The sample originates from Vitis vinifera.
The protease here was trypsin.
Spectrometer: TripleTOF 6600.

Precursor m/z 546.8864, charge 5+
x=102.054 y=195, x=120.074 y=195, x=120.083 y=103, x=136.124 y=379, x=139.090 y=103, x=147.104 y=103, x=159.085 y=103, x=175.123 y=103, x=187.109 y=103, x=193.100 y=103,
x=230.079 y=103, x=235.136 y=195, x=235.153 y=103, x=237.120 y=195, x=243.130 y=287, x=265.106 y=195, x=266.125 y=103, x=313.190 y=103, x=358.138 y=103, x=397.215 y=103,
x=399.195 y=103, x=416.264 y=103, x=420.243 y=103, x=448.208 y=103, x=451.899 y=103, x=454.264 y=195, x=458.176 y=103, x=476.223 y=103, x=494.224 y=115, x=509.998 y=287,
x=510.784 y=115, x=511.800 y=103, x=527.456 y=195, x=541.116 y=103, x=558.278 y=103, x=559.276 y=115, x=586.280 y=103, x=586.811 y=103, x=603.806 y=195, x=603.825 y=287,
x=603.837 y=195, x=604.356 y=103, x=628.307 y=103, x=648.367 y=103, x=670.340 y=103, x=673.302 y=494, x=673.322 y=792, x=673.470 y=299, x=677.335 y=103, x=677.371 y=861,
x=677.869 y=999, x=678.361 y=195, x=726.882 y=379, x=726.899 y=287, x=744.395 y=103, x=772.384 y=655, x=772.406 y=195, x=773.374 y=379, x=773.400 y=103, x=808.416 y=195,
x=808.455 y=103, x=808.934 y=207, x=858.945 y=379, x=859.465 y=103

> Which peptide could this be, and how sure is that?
{"SKDGGLDVIETYVFWNLHEPVRR": "99%"}

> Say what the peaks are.
677.869 is y10^2+i, 677.371 is y10^2, 673.322 is b7, 772.384 is b8, 858.945 is y13^2, 603.825 is y9^2, 726.899 is y11^2, 102.054 is immonium E, 678.361 is y10^2+2i, 808.416 is y12^2, 510.784 is y8^2, 120.083 is immonium F, 175.123 is y1, 230.079 is DGG internal, 397.215 is y6^2, 451.899 is y10^3, 558.278 is b6, 773.400 is b8+i

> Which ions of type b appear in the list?
b6, b7 and b8.

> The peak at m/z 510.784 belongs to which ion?
The m/z 510.784 peak is y8^2, meaning the last 8 residues (NLHEPVRR), charge 2+.

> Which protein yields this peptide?
Beta-galactosidase (VIT_06s0004g03020, D7SKW9), residues 64 to 86 (shared; other genes: 2).